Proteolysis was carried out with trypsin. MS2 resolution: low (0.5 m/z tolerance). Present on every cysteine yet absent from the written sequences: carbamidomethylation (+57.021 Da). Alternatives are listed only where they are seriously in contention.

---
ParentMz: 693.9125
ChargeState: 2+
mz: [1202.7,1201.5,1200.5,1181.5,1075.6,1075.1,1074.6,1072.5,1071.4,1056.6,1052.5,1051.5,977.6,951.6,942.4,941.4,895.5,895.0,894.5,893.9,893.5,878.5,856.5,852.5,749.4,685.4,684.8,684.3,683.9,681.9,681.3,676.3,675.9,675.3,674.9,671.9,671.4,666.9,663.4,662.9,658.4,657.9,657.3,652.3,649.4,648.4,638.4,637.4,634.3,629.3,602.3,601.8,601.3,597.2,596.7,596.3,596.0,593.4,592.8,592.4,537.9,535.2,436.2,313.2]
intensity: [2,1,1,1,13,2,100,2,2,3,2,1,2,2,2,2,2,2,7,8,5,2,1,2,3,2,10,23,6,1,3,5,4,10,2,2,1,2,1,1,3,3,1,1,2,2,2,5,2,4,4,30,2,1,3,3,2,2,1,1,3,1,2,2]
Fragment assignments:
749.4	y7
878.5	y8
977.6	y9
1074.6	y10
537.9	y10++
1202.7	y11
601.8	y11++
637.4	y12++
313.2	b3
951.6	b9
1056.6	y10-H2O
684.8	precursor-H2O++
Likeliest peptide: IAKPVETLVTTSK [99%]
PTMs: none; Mass error: -1.8 ppm; Explained intensity: 50%; Backbone bonds with an ion: 7 of 12; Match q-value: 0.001; Residues whose order the peaks leave open: T7-V9, T10-K13